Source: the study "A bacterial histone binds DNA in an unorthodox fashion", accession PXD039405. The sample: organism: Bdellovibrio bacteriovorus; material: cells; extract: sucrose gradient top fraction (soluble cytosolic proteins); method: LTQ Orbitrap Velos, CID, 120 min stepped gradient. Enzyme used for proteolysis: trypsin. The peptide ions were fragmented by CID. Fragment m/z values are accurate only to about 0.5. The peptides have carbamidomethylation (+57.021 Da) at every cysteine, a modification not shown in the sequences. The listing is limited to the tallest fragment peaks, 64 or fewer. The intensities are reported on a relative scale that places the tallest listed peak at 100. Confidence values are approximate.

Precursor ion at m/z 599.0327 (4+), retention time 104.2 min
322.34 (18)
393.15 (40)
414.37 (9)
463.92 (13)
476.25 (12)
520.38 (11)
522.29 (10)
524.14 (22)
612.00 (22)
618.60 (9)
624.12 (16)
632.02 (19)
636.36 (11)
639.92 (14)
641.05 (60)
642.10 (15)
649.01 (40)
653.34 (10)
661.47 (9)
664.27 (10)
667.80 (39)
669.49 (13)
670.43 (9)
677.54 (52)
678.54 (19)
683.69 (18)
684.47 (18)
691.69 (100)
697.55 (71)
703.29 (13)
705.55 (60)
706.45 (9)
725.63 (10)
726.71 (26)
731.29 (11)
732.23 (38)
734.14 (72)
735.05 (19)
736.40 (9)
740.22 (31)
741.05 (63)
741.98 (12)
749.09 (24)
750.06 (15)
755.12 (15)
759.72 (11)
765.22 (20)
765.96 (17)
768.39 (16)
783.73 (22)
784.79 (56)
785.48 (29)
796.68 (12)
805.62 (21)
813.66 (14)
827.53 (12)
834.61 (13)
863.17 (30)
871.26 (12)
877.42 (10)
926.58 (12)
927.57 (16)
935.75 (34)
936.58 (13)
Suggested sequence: SDMTHARPALTVLSEDEM[+15.9949]AFR (prob. 75%); alternatively SDM[+15.9949]THARPALTVLSEDEMAFR (prob. 10%)
Source protein: Short/branched chain specific acyl-CoA dehydrogenase, mitochondrial (Bd1973, Q6MLN4)
Residues: 2-22
Species: Bdellovibrio bacteriovorus
Precursor neutral mass: 2392.102 Da
Explained peaks, assuming the first:
- 691.69: b19³⁺
- 697.55: b13²⁺
- 741.05: b14²⁺
- 641.05: b12²⁺
- 393.15: y3
- 667.80: b18³⁺
- 863.17: b16²⁺
- 805.62: b15²⁺
- 322.34: y2 or b6²⁺
- 927.57: b17²⁺
- 669.49: y5
- 522.29: y4-H2O